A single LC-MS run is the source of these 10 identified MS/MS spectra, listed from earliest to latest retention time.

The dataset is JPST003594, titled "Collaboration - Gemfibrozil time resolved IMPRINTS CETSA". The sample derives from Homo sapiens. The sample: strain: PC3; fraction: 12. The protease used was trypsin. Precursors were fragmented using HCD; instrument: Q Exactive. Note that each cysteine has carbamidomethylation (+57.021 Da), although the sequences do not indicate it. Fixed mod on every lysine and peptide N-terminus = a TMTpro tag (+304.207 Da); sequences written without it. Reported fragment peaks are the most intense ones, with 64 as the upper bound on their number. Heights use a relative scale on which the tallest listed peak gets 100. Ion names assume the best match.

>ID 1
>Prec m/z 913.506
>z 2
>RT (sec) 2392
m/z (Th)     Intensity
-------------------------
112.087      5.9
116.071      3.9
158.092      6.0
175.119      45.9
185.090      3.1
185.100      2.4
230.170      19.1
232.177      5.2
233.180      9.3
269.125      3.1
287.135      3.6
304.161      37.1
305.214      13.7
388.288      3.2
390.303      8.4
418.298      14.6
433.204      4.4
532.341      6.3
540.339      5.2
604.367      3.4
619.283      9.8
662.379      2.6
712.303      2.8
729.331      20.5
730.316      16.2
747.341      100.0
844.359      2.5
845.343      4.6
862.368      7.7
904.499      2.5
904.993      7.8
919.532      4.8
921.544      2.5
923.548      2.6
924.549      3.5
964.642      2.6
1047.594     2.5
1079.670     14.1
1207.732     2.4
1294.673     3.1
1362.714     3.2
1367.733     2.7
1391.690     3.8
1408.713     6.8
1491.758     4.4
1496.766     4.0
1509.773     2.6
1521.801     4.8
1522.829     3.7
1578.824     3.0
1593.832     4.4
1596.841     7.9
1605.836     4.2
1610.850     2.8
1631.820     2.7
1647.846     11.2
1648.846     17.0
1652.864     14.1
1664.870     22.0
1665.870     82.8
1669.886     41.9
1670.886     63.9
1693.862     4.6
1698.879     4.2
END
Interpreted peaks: 112.087 [imm. R-NH3]; 158.092 [y1-NH3]; 175.119 [y1]; 287.135 [y2-NH3]; 304.161 [y2]; 305.214 [whole tag]; 390.303 [a1]; 418.298 [b1]; 433.204 [y3]; 532.341 [b2]; 540.339 [b4++]; 604.367 [b5++]; 619.283 [y4]; 662.379 [internal-NKD]; 729.331 [y5-H2O]; 730.316 [y5-NH3]; 747.341 [y5]; 844.359 [y6-H2O]; 845.343 [y6-NH3]; 862.368 [y6]; 904.499 [p-H2O++]; 904.993 [p-NH3++]; 964.642 [b3]; 1079.670 [b4]; 1207.732 [b5]; 1294.673 [y7]; 1391.690 [y8-NH3]; 1408.713 [y8]
Proposed peptides:
* LNKDQWEER - 0.99
PTMs: only the fixed ones
Molecular formula: C68[13C]14H130N18[15N]4O24
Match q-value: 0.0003
Residues the ladder does not order: none

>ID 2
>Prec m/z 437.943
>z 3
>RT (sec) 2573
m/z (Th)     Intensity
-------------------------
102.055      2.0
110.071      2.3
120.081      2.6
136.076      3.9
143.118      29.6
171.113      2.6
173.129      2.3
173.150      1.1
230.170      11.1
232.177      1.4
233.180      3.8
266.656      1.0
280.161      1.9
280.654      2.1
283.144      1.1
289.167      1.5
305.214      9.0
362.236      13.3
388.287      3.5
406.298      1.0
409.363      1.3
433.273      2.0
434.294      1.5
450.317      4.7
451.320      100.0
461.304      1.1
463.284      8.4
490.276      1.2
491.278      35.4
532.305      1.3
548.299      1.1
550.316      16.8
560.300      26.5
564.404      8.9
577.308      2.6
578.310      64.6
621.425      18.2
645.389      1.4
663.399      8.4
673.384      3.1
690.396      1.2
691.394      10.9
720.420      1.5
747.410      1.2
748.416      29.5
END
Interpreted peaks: 102.055 [imm. E]; 143.118 [internal-LG-CO]; 171.113 [internal-LG]; 305.214 [whole tag]; 362.236 [b1]; 434.294 [y1-NH3]; 451.320 [y1]; 463.284 [a2]; 491.278 [b2]; 550.316 [a3]; 560.300 [b3-H2O]; 564.404 [y2]; 578.310 [b3]; 621.425 [y3]; 663.399 [a4]; 673.384 [b4-H2O]; 691.394 [b4]; 720.420 [a5]; 748.416 [b5]
Proposed peptides:
* GESLGIK - 0.98
PTMs: only the fixed ones
Molecular formula: C46[13C]14H104N10[15N]4O17
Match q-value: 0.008
Residues the ladder does not order: none

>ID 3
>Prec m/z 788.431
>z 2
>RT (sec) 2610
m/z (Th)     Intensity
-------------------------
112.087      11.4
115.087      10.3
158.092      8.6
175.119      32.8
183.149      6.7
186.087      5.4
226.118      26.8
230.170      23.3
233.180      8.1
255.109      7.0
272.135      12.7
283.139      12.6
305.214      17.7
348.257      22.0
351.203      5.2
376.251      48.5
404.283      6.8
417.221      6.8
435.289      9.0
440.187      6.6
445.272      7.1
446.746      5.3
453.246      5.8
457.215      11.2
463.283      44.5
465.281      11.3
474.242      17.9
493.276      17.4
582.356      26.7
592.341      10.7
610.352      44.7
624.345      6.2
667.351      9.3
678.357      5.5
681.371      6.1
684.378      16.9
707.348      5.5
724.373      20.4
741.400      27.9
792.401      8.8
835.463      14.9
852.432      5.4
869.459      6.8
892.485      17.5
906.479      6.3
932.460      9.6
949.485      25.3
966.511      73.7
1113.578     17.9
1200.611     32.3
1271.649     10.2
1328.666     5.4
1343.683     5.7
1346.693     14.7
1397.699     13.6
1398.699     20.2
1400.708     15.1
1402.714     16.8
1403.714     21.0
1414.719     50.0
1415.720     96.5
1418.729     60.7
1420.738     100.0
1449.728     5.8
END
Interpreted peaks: 112.087 [imm. R-NH3]; 158.092 [y1-NH3]; 175.119 [y1]; 186.087 [internal-QG]; 226.118 [internal-PQ]; 272.135 [y2-NH3]; 283.139 [internal-PQG]; 305.214 [whole tag]; 348.257 [a1]; 376.251 [b1]; 417.221 [y4]; 435.289 [a2]; 445.272 [b2-H2O]; 457.215 [y5-NH3]; 463.283 [b2]; 474.242 [y5]; 493.276 [internal-PQGPI]; 582.356 [a3]; 592.341 [b3-H2O]; 610.352 [b3]; 667.351 [y7-NH3]; 684.378 [y7]; 724.373 [y8-NH3]; 741.400 [y8]; 835.463 [b5]; 852.432 [y9-NH3]; 869.459 [y9]; 892.485 [b6]; 949.485 [y10-NH3]; 966.511 [y10]; 1113.578 [y11]; 1200.611 [y12]
Proposed peptides:
* ASFPQGPIGGANR - 0.99
PTMs: only the fixed ones
Molecular formula: C63[13C]7H111N19[15N]2O20
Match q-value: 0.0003
Residues the ladder does not order: P7-I8, G10-N12

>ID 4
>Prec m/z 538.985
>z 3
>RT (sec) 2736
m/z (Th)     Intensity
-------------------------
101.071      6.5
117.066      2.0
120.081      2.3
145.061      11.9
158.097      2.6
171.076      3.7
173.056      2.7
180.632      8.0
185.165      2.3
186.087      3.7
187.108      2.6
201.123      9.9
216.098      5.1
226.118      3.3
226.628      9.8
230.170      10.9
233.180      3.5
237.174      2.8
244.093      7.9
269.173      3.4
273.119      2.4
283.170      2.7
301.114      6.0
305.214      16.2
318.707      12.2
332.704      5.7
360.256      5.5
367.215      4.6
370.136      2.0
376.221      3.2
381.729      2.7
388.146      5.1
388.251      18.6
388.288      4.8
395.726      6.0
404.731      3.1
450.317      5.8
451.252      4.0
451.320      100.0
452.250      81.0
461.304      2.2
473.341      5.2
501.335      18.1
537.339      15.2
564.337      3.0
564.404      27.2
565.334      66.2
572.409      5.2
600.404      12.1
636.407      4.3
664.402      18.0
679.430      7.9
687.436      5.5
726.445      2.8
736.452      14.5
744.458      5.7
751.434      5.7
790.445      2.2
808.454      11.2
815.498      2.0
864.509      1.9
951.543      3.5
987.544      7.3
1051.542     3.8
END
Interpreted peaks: 117.066 [internal-SG-CO]; 145.061 [internal-SG]; 173.056 [internal-GD]; 186.087 [internal-GAG]; 187.108 [internal-VS]; 216.098 [internal-SGA]; 244.093 [internal-AGD]; 273.119 [internal-SGAG]; 301.114 [internal-GAGD]; 305.214 [whole tag]; 451.320 [y1]; 452.250 [b1]; 501.335 [b2-CH4SO]; 537.339 [a2]; 564.404 [y2]; 565.334 [b2]; 600.404 [b3-CH4SO]; 636.407 [a3]; 664.402 [b3]; 679.430 [y3]; 687.436 [b4-CH4SO]; 736.452 [y4]; 744.458 [b5-CH4SO]; 751.434 [b4]; 790.445 [b5-H2O]; 808.454 [b5]; 815.498 [b6-CH4SO]; 864.509 [y6]; 951.543 [y7]; 987.544 [b8-CH4SO]; 1051.542 [b8]
Proposed peptides:
* M[Oxidation]LVSGAGDIK - 0.99
PTMs: oxidation on M1
Molecular formula: C58[13C]14H125N13[15N]4O21S
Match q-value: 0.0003
Residues the ladder does not order: none

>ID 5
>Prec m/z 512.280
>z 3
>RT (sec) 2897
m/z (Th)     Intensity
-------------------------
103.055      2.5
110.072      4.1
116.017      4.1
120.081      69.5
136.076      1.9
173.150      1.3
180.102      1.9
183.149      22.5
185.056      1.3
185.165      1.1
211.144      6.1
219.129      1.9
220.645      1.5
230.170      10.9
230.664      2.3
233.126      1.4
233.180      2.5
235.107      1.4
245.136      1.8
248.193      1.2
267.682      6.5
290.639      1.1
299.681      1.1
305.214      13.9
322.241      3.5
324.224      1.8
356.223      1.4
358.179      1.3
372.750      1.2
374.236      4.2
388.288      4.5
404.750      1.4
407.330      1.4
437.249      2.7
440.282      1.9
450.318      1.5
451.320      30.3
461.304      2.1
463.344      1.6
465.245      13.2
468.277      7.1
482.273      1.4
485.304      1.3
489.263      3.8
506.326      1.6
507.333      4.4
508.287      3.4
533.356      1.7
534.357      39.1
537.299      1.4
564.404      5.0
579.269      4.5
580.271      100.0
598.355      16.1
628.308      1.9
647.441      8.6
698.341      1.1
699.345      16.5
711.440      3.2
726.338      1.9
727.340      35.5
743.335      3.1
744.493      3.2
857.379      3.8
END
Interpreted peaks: 120.081 [imm. F]; 183.149 [internal-PI-CO]; 211.144 [internal-PI]; 267.682 [y2-CH4SO++]; 299.681 [y2++]; 305.214 [whole tag]; 324.224 [y3-CH4SO++]; 356.223 [y3++]; 358.179 [internal-PIM[Oxidation]]; 372.750 [y4-CH4SO++]; 404.750 [y4++]; 437.249 [a1]; 451.320 [y1]; 465.245 [b1]; 534.357 [y2-CH4SO]; 580.271 [b2]; 598.355 [y2]; 647.441 [y3-CH4SO]; 699.345 [a3]; 711.440 [y3]; 727.340 [b3]; 744.493 [y4-CH4SO]
Proposed peptides:
* CDFPIM[Oxidation]K - 0.99
PTMs: oxidation on M6
Molecular formula: C56[13C]14H113N11[15N]4O18S2
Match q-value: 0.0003
Residues the ladder does not order: none

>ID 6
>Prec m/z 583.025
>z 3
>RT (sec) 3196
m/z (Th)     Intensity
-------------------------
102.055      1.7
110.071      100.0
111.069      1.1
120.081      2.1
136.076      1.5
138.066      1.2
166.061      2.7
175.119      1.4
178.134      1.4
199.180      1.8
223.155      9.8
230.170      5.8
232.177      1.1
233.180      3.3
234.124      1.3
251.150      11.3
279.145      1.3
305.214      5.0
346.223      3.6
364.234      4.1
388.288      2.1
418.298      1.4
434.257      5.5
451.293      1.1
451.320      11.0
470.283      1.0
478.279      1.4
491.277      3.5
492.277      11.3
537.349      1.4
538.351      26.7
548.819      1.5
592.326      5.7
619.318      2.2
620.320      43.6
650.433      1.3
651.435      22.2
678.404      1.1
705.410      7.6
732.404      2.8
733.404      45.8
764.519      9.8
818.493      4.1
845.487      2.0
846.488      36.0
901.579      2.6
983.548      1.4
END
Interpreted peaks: 102.055 [imm. E]; 110.071 [imm. H]; 223.155 [internal-IH-CO]; 251.150 [internal-IH]; 305.214 [whole tag]; 364.234 [internal-IIH]; 434.257 [b1]; 451.293 [y5++]; 451.320 [y1]; 491.277 [b2]; 492.277 [b6++]; 538.351 [y2]; 548.819 [b7++]; 592.326 [a3]; 620.320 [b3]; 651.435 [y3]; 705.410 [a4]; 733.404 [b4]; 764.519 [y4]; 818.493 [a5]; 846.488 [b5]; 901.579 [y5]; 983.548 [b6]
Proposed peptides:
* EGEIIHLISK - 0.99
PTMs: only the fixed ones
Molecular formula: C67[13C]14H137N15[15N]4O22
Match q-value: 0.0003
Residues the ladder does not order: none

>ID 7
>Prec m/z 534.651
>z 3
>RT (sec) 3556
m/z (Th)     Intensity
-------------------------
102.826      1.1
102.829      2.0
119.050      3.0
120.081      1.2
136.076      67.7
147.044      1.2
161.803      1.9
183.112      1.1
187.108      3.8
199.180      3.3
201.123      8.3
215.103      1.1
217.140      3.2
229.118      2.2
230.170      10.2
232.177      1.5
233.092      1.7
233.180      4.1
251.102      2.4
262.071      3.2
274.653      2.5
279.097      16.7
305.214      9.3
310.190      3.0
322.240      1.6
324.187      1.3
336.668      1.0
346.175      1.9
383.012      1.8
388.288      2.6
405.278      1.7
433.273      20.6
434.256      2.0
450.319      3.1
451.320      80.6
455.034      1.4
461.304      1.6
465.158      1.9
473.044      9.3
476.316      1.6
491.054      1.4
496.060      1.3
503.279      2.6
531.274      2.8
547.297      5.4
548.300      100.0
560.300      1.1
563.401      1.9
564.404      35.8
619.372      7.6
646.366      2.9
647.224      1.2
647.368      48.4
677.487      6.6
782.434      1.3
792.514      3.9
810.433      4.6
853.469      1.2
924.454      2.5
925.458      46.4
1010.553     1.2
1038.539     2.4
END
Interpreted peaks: 136.076 [imm. Y]; 187.108 [internal-DV-CO]; 201.123 [internal-DL-CO]; 215.103 [internal-DV]; 229.118 [internal-DL]; 251.102 [internal-YD-CO]; 279.097 [internal-YD]; 305.214 [whole tag]; 405.278 [a1]; 433.273 [b1]; 451.320 [y1]; 531.274 [b2-NH3]; 548.300 [b2]; 564.404 [y2]; 619.372 [a3]; 647.368 [b3]; 677.487 [y3]; 782.434 [a4]; 792.514 [y4]; 810.433 [b4]; 925.458 [b5]; 1010.553 [a6]; 1038.539 [b6]
Proposed peptides:
* QDVYDLLK - 0.99
PTMs: only the fixed ones
Molecular formula: C61[13C]14H122N12[15N]4O21
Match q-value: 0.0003
Residues the ladder does not order: none

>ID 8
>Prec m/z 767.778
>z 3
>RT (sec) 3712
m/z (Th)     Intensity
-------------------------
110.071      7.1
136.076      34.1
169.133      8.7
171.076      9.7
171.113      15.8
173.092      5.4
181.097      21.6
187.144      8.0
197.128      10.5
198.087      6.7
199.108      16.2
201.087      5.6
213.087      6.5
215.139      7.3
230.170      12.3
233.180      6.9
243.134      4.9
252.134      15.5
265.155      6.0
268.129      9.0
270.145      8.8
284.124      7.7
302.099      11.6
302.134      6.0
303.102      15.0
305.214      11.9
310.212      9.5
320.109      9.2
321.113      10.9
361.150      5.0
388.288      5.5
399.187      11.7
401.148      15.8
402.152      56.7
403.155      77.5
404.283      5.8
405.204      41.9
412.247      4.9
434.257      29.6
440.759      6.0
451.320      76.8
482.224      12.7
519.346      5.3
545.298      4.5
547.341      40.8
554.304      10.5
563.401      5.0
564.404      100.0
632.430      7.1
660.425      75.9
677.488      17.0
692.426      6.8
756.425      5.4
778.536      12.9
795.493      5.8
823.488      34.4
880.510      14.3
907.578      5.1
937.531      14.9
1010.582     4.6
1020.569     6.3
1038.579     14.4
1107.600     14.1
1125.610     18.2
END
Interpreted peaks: 136.076 [imm. Y]; 171.113 [internal-PT-CO]; 173.092 [internal-TA]; 181.097 [internal-PT-H2O]; 187.144 [internal-TI-CO]; 197.128 [internal-TI-H2O]; 199.108 [internal-PT]; 201.087 [internal-AE]; 215.139 [internal-TI]; 252.134 [internal-PTA-H2O]; 270.145 [internal-PTA]; 284.124 [internal-TAE-H2O]; 302.134 [internal-TAE]; 305.214 [whole tag]; 399.187 [internal-PTAE]; 434.257 [b1]; 451.320 [y1]; 519.346 [a2]; 547.341 [b2]; 564.404 [y2]; 632.430 [a3]; 660.425 [b3]; 677.488 [y3]; 778.536 [y4]; 795.493 [a4]; 823.488 [b4]; 880.510 [b5]; 907.578 [y5]; 937.531 [b6]; 1010.582 [a7]; 1020.569 [b7-H2O]; 1038.579 [b7]; 1107.600 [b8-H2O]; 1125.610 [b8]
Proposed peptides:
* ELLYGGTSPTAETILK - 0.99
PTMs: only the fixed ones
Molecular formula: C92[13C]14H175N19[15N]4O32
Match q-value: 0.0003
Residues the ladder does not order: P9-A11

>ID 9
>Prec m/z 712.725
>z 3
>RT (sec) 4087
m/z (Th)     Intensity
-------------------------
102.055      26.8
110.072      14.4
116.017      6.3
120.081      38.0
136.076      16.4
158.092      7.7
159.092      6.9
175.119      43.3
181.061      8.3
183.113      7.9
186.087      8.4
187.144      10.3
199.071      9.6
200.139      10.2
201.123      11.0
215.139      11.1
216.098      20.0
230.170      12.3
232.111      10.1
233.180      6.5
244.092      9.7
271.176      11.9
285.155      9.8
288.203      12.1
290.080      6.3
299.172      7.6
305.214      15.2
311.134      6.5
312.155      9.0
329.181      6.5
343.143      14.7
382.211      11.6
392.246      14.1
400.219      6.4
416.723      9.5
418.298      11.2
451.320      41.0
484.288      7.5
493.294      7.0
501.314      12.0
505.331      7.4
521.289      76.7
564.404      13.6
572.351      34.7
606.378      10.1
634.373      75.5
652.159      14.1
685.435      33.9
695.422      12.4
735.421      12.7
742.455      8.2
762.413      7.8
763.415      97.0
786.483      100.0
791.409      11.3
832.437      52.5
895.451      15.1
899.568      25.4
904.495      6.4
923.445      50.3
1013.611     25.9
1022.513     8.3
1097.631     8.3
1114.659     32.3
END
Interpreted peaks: 102.055 [imm. E]; 158.092 [y1-NH3]; 175.119 [y1]; 183.113 [internal-VT-H2O]; 186.087 [internal-AN]; 187.144 [internal-IT-CO]; 201.123 [internal-VT]; 215.139 [internal-IT]; 216.098 [internal-TN]; 271.176 [y2-NH3]; 285.155 [internal-ANV]; 288.203 [y2]; 290.080 [internal-EC]; 299.172 [internal-LAN]; 305.214 [whole tag]; 329.181 [internal-TNI]; 392.246 [b1]; 400.219 [internal-TLAN]; 484.288 [y4-NH3]; 493.294 [a2]; 501.314 [y4]; 521.289 [b2]; 572.351 [y5]; 606.378 [a3]; 634.373 [b3]; 685.435 [y6]; 735.421 [a4]; 763.415 [b4]; 786.483 [y7]; 895.451 [a5]; 899.568 [y8]; 923.445 [b5]; 1013.611 [y9]; 1022.513 [b6]; 1097.631 [y10-NH3]; 1114.659 [y10]
Proposed peptides:
* SELECVTNITLANVIR - 0.99
PTMs: only the fixed ones
Molecular formula: C85[13C]7H159N23[15N]2O30S
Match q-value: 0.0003
Residues the ladder does not order: N13-V14

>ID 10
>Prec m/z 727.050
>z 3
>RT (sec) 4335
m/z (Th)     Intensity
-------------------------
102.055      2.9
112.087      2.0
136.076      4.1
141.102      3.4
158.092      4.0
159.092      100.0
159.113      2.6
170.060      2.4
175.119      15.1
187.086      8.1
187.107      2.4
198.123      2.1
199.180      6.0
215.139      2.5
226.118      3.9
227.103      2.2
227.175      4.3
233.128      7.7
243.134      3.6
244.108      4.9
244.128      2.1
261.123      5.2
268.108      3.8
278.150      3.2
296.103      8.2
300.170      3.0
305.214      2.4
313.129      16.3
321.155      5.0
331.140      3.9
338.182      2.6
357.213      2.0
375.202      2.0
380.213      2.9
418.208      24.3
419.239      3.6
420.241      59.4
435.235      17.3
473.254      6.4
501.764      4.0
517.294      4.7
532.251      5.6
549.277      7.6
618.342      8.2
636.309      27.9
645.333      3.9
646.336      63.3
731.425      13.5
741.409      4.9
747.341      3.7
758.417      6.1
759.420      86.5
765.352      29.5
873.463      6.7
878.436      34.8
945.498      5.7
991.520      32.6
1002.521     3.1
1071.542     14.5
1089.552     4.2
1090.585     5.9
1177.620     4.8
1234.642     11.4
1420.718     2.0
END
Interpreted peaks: 102.055 [imm. E]; 112.087 [imm. R-NH3]; 136.076 [imm. Y]; 158.092 [y1-NH3]; 159.092 [imm. W]; 159.113 [internal-SV-CO]; 175.119 [y1]; 187.107 [internal-SV]; 199.180 [internal-LL-CO]; 215.139 [internal-EL-CO]; 226.118 [internal-GSV-H2O]; 227.103 [internal-PE]; 227.175 [internal-LL]; 233.128 [internal-PY-CO]; 243.134 [internal-EL]; 244.108 [internal-WG]; 244.128 [internal-GSV]; 261.123 [internal-PY]; 300.170 [internal-LW]; 305.214 [whole tag]; 313.129 [internal-WGS-H2O]; 321.155 [y2-NH3]; 331.140 [internal-WGS]; 338.182 [y2]; 357.213 [internal-GSVL]; 418.208 [y3-NH3]; 420.241 [b1]; 435.235 [y3]; 517.294 [b2]; 532.251 [y4-NH3]; 549.277 [y4]; 618.342 [a3]; 636.309 [y5]; 646.336 [b3]; 731.425 [a4]; 741.409 [b4-H2O]; 747.341 [y6-H2O]; 759.420 [b4]; 765.352 [y6]; 878.436 [y7]; 945.498 [b5]; 991.520 [y8]; 1002.521 [b6]; 1071.542 [b7-H2O]; 1089.552 [b7]; 1090.585 [y9]; 1177.620 [y10]; 1234.642 [y11]; 1420.718 [y12]
Proposed peptides:
* DPELWGSVLLESNPYR - 0.99
PTMs: only the fixed ones
Molecular formula: C93[13C]7H152N22[15N]2O30
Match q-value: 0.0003
Residues the ladder does not order: none